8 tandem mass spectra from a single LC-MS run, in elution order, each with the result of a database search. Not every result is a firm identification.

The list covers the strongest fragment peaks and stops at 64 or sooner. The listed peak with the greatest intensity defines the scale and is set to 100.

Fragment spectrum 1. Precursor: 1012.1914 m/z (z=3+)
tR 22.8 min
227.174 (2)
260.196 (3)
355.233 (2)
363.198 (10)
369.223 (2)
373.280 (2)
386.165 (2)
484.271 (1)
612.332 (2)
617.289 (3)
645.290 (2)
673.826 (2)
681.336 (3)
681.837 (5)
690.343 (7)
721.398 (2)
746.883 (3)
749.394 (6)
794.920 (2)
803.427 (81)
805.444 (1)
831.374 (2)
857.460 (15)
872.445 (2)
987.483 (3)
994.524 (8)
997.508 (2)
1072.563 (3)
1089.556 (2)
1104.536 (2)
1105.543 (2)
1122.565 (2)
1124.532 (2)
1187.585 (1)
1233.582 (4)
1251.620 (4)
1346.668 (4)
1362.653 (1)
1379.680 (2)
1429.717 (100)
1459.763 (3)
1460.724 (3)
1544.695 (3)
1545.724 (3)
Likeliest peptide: [Carbamyl]-ERVNEVNQFAAKLIQEQHPEEELIK - fair; or ERVNEVNQFAAK[Carbamyl]LIQEQHPEEELIK - speculative
Too few site-determining ions to place the modification firmly.
Protein match: Spectrin alpha chain, non-erythrocytic 1 (SPTAN1, Q13813)
Precursor neutral mass: 3033.552 Da
Peak labels for the first candidate:
| m/z | ion |
|---|---|
| 227.174 | internal LI |
| 260.196 | y2 |
| 355.233 | internal LIQ |
| 373.280 | y3 |
| 386.165 | internal QEQ |
| 681.336 | y11-H2O++ |
| 690.343 | y11++ |
| 746.883 | y12++ |
| 794.920 | y13-NH3++ |
| 803.427 | y13++ |
| 857.460 | y7 |
| 994.524 | y8 |
| 1089.556 | b18++ |
| 1105.543 | y9-NH3 |
| 1251.620 | y10 |
| 1362.653 | y11-NH3 |
| 1379.680 | y11 |
| 1429.717 | b12 |

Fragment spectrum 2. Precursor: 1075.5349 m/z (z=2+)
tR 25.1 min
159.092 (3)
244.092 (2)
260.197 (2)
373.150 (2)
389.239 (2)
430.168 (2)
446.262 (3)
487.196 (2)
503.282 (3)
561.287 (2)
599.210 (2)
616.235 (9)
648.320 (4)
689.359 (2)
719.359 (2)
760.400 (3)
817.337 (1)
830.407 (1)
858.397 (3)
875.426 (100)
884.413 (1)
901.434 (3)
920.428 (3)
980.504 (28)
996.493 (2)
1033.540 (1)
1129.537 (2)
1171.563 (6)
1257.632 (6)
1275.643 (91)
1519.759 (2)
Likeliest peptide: NEEIFLQELISNASDALDK isolated at M+1 - good
Molecular formula: C93H149N23O35
Matched intensity: 39%
Cleavages seen: 7 of 18
Protein match: Putative heat shock protein HSP 90-beta-3 (HSP90AB3P, Q58FF7)
Precursor neutral mass: 2149.055 Da (M+1 peak)
Peak labels:
| m/z | ion |
|---|---|
| 244.092 | b2 |
| 446.262 | y4 |
| 503.282 | internal EIFL |
| 561.287 | y5 |
| 648.320 | y6 |
| 719.359 | y7 |
| 920.428 | y9 |
| 1257.632 | y12-H2O |
| 1275.643 | y12 |

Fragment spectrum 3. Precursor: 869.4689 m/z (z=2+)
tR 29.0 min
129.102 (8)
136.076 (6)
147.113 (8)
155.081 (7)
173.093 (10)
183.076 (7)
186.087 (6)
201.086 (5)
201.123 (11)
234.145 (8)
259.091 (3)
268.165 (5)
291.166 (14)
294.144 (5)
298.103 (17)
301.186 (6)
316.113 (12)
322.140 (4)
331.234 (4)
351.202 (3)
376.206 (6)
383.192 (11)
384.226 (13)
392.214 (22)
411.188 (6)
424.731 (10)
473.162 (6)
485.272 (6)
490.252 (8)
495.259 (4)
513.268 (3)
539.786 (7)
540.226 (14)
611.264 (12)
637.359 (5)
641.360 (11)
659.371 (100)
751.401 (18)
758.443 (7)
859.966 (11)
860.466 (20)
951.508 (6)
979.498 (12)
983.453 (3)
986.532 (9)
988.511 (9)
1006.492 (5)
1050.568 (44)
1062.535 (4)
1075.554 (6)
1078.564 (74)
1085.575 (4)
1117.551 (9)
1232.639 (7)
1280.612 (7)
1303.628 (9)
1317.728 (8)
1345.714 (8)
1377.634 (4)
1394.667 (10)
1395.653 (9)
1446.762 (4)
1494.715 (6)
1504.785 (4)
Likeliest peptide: RVHLMNPMVPGLTGSK isolated at M+1 - good
Molecular formula: C75H129N23O20S2
Matched intensity: 61%
Cleavages seen: 9 of 15
Protein match: Tyrosine--tRNA ligase, cytoplasmic (YARS1, P54577)
Precursor neutral mass: 1736.923 Da (M+1 peak)
Peak labels:
| m/z | ion |
|---|---|
| 129.102 | y1-H2O |
| 147.113 | y1 |
| 155.081 | internal PG |
| 234.145 | y2 |
| 268.165 | internal PGL |
| 291.166 | y3 |
| 376.206 | b3-NH3 |
| 392.214 | y4 |
| 490.252 | b8++ |
| 513.268 | internal PGLTGS |
| 539.786 | b9++ |
| 637.359 | b5 |
| 641.360 | y7-H2O |
| 659.371 | y7 |
| 751.401 | b6 |
| 758.443 | y8 |
| 859.966 | precursor-H2O++ |
| 860.466 | precursor-H2O++ 13C |
| 979.498 | b8 |
| 986.532 | y10 |
| 1050.568 | a9 |
| 1078.564 | b9 |
| 1232.639 | b11 |
| 1317.728 | a12 |
| 1345.714 | b12 |
| 1446.762 | b13 |

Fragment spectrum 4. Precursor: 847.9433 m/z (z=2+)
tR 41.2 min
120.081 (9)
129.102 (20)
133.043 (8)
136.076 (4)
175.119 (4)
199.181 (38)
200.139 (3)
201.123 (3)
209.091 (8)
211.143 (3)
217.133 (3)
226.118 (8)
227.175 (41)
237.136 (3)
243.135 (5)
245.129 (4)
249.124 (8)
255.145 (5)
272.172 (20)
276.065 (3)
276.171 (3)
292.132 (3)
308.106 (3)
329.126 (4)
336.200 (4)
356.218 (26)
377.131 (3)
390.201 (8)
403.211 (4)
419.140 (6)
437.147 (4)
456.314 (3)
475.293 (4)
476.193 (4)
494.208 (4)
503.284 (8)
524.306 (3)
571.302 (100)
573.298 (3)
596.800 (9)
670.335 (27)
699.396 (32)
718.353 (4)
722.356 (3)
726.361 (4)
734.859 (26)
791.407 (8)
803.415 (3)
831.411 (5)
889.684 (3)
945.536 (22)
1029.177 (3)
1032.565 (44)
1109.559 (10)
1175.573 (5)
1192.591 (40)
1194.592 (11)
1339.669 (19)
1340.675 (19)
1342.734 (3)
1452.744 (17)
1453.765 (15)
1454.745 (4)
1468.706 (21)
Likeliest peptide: LLEFC[Carbamidomethyl]SVFKPAMPR - firm
Molecular formula: C78H123N19O19S2
Matched intensity: 77%
Cleavages seen: 11 of 13
Protein match: Cyclin-H (CCNH, P51946)
Precursor neutral mass: 1693.872 Da
Peak labels:
| m/z | ion |
|---|---|
| 120.081 | immonium F |
| 133.043 | immonium C(cam) |
| 175.119 | y1 |
| 199.181 | a2 |
| 227.175 | b2 |
| 243.135 | internal LE |
| 255.145 | y2-NH3 |
| 272.172 | y2 |
| 276.171 | internal FK |
| 308.106 | internal FC[Carbamidomethyl] |
| 356.218 | b3 |
| 390.201 | internal LEF |
| 403.211 | y3 |
| 419.140 | internal EFC[Carbamidomethyl]-H2O |
| 437.147 | internal EFC[Carbamidomethyl] |
| 475.293 | a4 |
| 494.208 | internal FC[Carbamidomethyl]SV |
| 503.284 | b4 |
| 571.302 | y5 |
| 596.800 | y10++ |
| 670.335 | y11++ |
| 699.396 | y6 |
| 734.859 | y12++ |
| 791.407 | y13++ |
| 831.411 | b7-H2O |
| 945.536 | y8 |
| 1032.565 | y9 |
| 1175.573 | y10-NH3 |
| 1192.591 | y10 |
| 1339.669 | y11 |
| 1340.675 | y11 13C |
| 1468.706 | y12 |

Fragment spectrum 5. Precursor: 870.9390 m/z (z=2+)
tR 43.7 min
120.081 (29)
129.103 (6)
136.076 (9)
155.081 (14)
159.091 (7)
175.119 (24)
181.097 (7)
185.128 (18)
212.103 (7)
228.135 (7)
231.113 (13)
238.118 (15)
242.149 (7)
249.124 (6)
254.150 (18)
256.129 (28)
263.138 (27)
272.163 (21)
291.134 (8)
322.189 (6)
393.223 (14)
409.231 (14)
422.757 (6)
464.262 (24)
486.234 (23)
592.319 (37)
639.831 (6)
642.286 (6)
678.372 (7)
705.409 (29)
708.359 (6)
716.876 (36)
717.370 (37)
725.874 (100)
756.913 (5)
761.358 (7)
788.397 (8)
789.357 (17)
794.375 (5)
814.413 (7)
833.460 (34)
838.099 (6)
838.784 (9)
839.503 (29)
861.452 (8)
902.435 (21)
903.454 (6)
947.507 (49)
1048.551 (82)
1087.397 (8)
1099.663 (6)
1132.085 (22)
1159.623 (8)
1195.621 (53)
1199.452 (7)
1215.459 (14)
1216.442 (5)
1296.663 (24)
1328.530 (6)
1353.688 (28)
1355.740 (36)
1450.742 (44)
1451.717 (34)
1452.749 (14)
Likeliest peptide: [Acetyl]-FTPGTFTNQIQAAFR - firm
Molecular formula: C80H117N21O23
Matched intensity: 64%
Cleavages seen: 13 of 14
Protein match: Small ribosomal subunit protein uS2 (RPSA, P08865)
Precursor neutral mass: 1739.863 Da
Peak labels:
| m/z | ion |
|---|---|
| 120.081 | immonium F |
| 155.081 | internal PG |
| 175.119 | y1 |
| 231.113 | internal TF-H2O |
| 238.118 | internal TPG-H2O |
| 242.149 | internal QI |
| 249.124 | internal TF |
| 256.129 | internal TPG |
| 263.138 | a2 |
| 291.134 | b2 |
| 322.189 | y2 |
| 393.223 | y3 |
| 464.262 | y4 |
| 592.319 | y5 |
| 639.831 | y11-H2O++ |
| 705.409 | y6 |
| 716.876 | y13-H2O++ |
| 717.370 | y13-NH3++ |
| 725.874 | y13++ |
| 794.375 | b7 |
| 833.460 | y7 |
| 947.507 | y8 |
| 1048.551 | y9 |
| 1195.621 | y10 |
| 1296.663 | y11 |
| 1353.688 | y12 |
| 1450.742 | y13 |

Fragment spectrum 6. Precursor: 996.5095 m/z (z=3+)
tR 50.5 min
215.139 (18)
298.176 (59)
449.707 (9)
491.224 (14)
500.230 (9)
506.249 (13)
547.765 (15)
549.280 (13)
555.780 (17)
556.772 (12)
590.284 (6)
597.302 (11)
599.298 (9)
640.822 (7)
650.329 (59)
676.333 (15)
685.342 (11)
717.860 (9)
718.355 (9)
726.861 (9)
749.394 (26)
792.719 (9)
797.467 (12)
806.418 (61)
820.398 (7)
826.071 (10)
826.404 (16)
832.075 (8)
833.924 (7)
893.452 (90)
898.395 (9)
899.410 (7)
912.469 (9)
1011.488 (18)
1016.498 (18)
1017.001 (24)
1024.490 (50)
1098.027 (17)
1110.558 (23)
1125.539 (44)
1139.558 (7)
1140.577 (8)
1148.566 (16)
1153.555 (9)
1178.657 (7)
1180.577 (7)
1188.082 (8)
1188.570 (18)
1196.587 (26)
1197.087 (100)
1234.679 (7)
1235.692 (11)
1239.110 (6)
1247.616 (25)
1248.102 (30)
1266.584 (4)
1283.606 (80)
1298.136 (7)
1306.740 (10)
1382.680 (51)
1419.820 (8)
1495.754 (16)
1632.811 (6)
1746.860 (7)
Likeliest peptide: LK[Acetyl]LPTPTYGDLNHLVSATMSGVTTC[Carbamidomethyl]LR - tentative; or [Acetyl]-LKLPTPTYGDLNHLVSATMSGVTTC[Carbamidomethyl]LR - tentative
Too few site-determining ions to place the modification firmly.
Precursor neutral mass: 2986.507 Da
Peak labels for the first candidate:
| m/z | ion |
|---|---|
| 549.280 | y4 |
| 590.284 | y11-NH3++ |
| 650.329 | y5 |
| 749.394 | y6 |
| 806.418 | y7 |
| 893.452 | y8 |
| 1016.498 | y19++ |
| 1017.001 | y19++ 13C |
| 1024.490 | y9 |
| 1098.027 | y20++ |
| 1125.539 | y10 |
| 1139.558 | y21-H2O++ |
| 1148.566 | y21++ |
| 1188.082 | y22-H2O++ |
| 1188.570 | y22-NH3++ |
| 1196.587 | y11 |
| 1197.087 | y22++ |
| 1239.110 | y23-NH3++ |
| 1247.616 | y23++ |
| 1266.584 | y12-NH3 |
| 1283.606 | y12 |
| 1382.680 | y13 |
| 1495.754 | y14 |
| 1632.811 | y15 |
| 1746.860 | y16 |

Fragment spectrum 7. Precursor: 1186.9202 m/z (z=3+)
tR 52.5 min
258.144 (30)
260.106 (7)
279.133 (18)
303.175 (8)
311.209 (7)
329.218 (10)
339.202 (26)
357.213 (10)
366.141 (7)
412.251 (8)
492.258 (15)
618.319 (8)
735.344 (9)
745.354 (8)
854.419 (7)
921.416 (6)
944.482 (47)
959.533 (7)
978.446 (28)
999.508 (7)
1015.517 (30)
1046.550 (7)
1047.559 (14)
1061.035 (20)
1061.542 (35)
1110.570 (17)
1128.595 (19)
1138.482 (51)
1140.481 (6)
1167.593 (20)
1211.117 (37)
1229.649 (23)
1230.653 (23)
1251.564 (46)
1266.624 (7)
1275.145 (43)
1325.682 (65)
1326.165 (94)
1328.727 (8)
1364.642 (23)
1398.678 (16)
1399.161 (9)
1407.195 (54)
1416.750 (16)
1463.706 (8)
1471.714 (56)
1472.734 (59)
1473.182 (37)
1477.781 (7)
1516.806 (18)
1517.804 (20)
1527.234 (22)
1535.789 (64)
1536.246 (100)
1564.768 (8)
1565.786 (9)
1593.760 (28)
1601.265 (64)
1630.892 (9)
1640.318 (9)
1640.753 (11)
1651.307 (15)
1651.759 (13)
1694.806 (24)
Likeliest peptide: VASVMQEYTQSGGVRPFGVSLLIC[Carbamidomethyl]GWNEGRPY isolated at M+1 - good
Molecular formula: C158H241N43O47S2
Matched intensity: 51%
Cleavages seen: 20 of 31
Protein match: Proteasome subunit alpha type-2 (PSMA2, P25787)
Precursor neutral mass: 3557.739 Da (M+1 peak)
Peak labels:
| m/z | ion |
|---|---|
| 258.144 | b3 |
| 260.106 | internal MQ |
| 279.133 | y2 |
| 329.218 | a4 |
| 339.202 | b4-H2O |
| 357.213 | b4 |
| 492.258 | y4 |
| 735.344 | y6 |
| 745.354 | b7 |
| 921.416 | y7 |
| 978.446 | y8 |
| 1061.035 | y18++ |
| 1061.542 | y18++ 13C |
| 1110.570 | y19++ |
| 1138.482 | y9 |
| 1167.593 | y21++ |
| 1211.117 | y22++ |
| 1251.564 | y10 |
| 1266.624 | y23-NH3++ |
| 1275.145 | y23++ |
| 1325.682 | y24++ |
| 1364.642 | y11 |
| 1398.678 | y25-NH3++ |
| 1407.195 | y25++ |
| 1471.714 | y26++ |
| 1527.234 | y27-NH3++ |
| 1564.768 | y13 |
| 1593.760 | b15 |
| 1601.265 | y28++ |
| 1640.318 | b30++ |

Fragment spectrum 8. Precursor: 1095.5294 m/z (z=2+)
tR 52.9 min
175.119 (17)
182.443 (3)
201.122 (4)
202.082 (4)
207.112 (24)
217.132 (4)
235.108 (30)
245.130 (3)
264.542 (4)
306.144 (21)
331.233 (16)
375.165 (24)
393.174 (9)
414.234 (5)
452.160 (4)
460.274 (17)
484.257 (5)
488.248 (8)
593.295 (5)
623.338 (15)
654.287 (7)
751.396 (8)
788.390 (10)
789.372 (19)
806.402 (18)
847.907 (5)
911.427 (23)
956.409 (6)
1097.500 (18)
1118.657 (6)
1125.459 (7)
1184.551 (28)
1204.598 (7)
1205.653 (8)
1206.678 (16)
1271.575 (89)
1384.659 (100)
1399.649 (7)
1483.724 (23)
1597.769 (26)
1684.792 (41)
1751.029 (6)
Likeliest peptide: SFASLSNVLSSWC[Carbamidomethyl]QYEALK - firm
Molecular formula: C98H148N24O31S
Matched intensity: 84%
Cleavages seen: 15 of 18
Protein match: Adenosine 3'-phospho 5'-phosphosulfate transporter 1 (SLC35B2, Q8TB61)
Precursor neutral mass: 2189.044 Da
Peak labels:
| m/z | ion |
|---|---|
| 201.122 | internal SL |
| 202.082 | internal SN |
| 207.112 | a2 |
| 235.108 | b2 |
| 306.144 | b3 |
| 331.233 | y3 |
| 375.165 | b4-H2O |
| 393.174 | b4 |
| 414.234 | internal LSNV |
| 452.160 | internal C[Carbamidomethyl]QY |
| 460.274 | y4 |
| 488.248 | b5-H2O |
| 593.295 | b6 |
| 623.338 | y5 |
| 751.396 | y6 |
| 788.390 | b8-H2O |
| 789.372 | b8-NH3 |
| 806.402 | b8 |
| 911.427 | y7 |
| 1097.500 | y8 |
| 1184.551 | y9 |
| 1271.575 | y10 |
| 1384.659 | y11 |
| 1483.724 | y12 |
| 1597.769 | y13 |
| 1684.792 | y14 |

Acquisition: This one is from Homo sapiens. Recorded for this sample: run type: fraction series; strain: Hep3B; material: cells; health: hepatocellular carcinoma; method: Q Exactive, data-dependent LC-MS/MS; fraction: fraction 20. The experiment used HCD for fragmentation.